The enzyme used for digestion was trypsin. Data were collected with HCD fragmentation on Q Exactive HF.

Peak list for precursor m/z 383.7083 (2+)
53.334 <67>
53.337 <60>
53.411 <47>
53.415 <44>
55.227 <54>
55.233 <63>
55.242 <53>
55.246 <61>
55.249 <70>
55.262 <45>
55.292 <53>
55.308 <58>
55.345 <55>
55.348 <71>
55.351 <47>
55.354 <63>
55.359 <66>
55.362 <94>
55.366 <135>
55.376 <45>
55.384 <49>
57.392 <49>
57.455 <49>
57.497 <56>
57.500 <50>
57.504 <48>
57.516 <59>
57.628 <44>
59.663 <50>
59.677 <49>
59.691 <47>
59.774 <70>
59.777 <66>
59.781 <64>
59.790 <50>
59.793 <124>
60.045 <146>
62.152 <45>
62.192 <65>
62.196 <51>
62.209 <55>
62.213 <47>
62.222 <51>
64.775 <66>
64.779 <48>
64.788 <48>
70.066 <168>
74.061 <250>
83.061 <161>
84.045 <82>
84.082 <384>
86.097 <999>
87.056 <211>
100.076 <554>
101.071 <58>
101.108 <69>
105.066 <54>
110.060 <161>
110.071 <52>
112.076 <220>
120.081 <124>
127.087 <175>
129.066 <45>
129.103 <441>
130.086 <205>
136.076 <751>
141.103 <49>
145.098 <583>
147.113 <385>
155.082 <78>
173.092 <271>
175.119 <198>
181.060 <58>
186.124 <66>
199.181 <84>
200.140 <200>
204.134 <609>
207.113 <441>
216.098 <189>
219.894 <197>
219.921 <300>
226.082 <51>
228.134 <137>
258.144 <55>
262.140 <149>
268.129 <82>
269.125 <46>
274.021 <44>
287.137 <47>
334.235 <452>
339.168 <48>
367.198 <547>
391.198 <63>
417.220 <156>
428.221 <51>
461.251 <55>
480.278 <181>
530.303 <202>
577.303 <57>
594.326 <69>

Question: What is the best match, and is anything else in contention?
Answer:
1) ATNLYGK	0.95

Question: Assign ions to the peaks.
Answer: imm(T) (74.061); imm(K-NH3) (84.082); imm(L/I) (86.097); imm(N) (87.056); imm(K) (101.108); y1-H2O (129.103); y1-NH3 (130.086); imm(Y) (136.076); a2 (145.098); y1 (147.113); b2-H2O (155.082); b2 (173.092); y2-H2O (186.124); y2 (204.134); b3-H2O (269.125); b3 (287.137); y3 (367.198); int(NLY) (391.198); y4 (480.278); y5-NH3 (577.303); y5 (594.326)

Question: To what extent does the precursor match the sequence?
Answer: Expected m/z 383.7083; deviation -0.1 ppm.

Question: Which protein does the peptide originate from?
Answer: Titin (sls, Q9I7U4), residues 4031 to 4037; the same sequence is also encoded elsewhere (other genes: 1).

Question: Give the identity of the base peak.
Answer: Ion: imm(L/I). m/z: 86.097. Corresponds to the immonium ion of leucine or isoleucine.